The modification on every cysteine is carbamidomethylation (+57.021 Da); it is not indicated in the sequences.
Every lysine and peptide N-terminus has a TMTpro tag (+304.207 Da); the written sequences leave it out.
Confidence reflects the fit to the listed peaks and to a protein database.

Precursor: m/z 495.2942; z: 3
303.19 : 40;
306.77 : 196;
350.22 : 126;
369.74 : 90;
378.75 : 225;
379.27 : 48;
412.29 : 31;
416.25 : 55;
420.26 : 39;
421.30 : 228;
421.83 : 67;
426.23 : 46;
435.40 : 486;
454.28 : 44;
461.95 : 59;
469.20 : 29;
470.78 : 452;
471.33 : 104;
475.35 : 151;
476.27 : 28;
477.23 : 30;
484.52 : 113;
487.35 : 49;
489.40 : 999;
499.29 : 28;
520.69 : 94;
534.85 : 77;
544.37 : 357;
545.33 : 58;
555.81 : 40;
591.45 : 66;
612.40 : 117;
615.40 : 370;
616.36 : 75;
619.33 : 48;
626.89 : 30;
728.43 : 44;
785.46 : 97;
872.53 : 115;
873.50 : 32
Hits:
* AVHSGIAGALAGR (99%)
Elemental formula: C58[13C]7H111N19[15N]2O18 | Explained intensity: 79% | Precursor neutral mass: 1482.861 Da | Residues whose order the peaks leave open: A1-V2, G12-R13
Peak annotations:
m/z 303.19: y3
m/z 416.25: y4
m/z 487.35: y5
m/z 544.37: y6
m/z 615.40: y7
m/z 728.43: y8
m/z 785.46: y9
m/z 872.53: y10
m/z 475.35: b2
m/z 612.40: b3
m/z 306.77: b3++
m/z 350.22: b4++
m/z 378.75: b5++
m/z 435.40: b6++
m/z 470.78: b7++
m/z 499.29: b8++
m/z 534.85: b9++
m/z 591.45: b10++
m/z 626.89: b11++
m/z 489.40: prec-H2O+++
m/z 476.27: b2 M+1
m/z 545.33: y6 M+1
m/z 616.36: y7 M+1
m/z 873.50: y10 M+1

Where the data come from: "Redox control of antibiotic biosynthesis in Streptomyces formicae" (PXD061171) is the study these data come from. The sample was obtained from Streptomyces formicae. Digestion enzyme: trypsin. Fragmentation by CID; spectra measured on Orbitrap Eclipse. Fragment tolerance: 0.5 m/z.